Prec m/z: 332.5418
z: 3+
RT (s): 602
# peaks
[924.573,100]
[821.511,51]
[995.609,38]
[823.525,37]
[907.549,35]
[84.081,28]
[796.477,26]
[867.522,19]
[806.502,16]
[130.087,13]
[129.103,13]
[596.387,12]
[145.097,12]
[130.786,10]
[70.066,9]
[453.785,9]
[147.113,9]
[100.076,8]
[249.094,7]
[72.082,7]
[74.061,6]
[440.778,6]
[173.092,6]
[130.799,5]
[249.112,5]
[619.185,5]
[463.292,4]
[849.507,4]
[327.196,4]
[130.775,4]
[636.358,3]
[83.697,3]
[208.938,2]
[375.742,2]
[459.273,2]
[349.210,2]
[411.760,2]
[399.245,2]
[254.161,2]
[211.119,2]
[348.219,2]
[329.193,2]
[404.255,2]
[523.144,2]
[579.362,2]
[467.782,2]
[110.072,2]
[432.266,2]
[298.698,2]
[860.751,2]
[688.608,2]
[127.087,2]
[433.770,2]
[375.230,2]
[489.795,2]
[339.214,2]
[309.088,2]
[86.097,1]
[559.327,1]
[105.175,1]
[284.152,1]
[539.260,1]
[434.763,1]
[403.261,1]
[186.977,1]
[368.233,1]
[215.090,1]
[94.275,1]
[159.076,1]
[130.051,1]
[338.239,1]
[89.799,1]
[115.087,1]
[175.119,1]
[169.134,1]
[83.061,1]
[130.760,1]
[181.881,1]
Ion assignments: 70.066 = immonium P; 72.082 = immonium V; 74.061 = y1++; 84.081 = immonium K-NH3; 129.103 = y1-H2O; 130.087 = y1-NH3; 145.097 = a2; 147.113 = y1; 173.092 = b2; 254.161 = int RP; 298.698 = y5++; 327.196 = b6++; 329.193 = int TAR; 368.233 = y6-NH3++; 453.785 = y8-H2O++; 579.362 = y5-NH3; 596.387 = y5; 636.358 = b6-NH3; 806.502 = y7-NH3; 821.511 = a8; 823.525 = y7; 849.507 = b8; 907.549 = y8-NH3; 924.573 = y8; 995.609 = prec
Likeliest peptide: ATARPRPVK (prob. 0.99)
Modifications: none | Elemental formula: C43H78N16O11 | Calculated monoisotopic mass: 994.6036 Da | Error: -0.0 ppm | Share of listed intensity explained: 72% | Bond coverage: 5 of 8 | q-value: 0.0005 | Protein: tRNA-splicing endonuclease subunit Sen34 (TSEN34, Q9BSV6) | Species: Homo sapiens | Neutral mass: 994.604 Da | Order taken from the database: A3-R4, P5-R6, P7-V8

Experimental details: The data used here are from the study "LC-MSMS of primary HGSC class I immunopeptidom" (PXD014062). Species of origin: Homo sapiens. Sample conditions: material: ovarian tumor tissue; clinical group: high-grade serous ovarian carcinoma; extract: MHC class I immunoprecipitated peptides (W6/32). Protease: none. The data come from Q Exactive HF.